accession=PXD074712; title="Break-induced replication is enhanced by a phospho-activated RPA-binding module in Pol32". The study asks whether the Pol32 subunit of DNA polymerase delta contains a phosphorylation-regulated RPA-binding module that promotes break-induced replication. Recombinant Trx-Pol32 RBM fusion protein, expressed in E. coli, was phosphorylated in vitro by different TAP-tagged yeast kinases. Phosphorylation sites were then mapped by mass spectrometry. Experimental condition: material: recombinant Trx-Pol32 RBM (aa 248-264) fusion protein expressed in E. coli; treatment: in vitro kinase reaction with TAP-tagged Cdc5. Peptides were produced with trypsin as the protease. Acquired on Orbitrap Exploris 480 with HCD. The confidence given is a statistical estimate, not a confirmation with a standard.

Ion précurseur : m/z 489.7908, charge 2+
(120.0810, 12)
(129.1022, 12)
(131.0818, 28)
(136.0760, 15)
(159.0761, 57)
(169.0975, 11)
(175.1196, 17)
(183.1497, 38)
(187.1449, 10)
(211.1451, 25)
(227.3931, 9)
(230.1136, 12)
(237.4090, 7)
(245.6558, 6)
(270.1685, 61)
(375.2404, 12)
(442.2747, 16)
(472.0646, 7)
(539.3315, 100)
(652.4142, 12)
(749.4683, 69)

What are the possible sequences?
SAAPLPPGLR (prob. 0.99)

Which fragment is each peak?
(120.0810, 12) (n/a)
(129.1022, 12) (n/a)
(131.0818, 28) (a2)
(136.0760, 15) (n/a)
(159.0761, 57) (b2)
(169.0975, 11) (int. AP)
(175.1196, 17) (y1)
(183.1497, 38) (int. PL-CO)
(187.1449, 10) (n/a)
(211.1451, 25) (int. PL)
(227.3931, 9) (n/a)
(230.1136, 12) (b3)
(237.4090, 7) (n/a)
(245.6558, 6) (n/a)
(270.1685, 61) (y5 2+)
(375.2404, 12) (y7 2+)
(442.2747, 16) (y4)
(472.0646, 7) (n/a)
(539.3315, 100) (y5)
(652.4142, 12) (y6)
(749.4683, 69) (y7)

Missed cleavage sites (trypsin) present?
None present.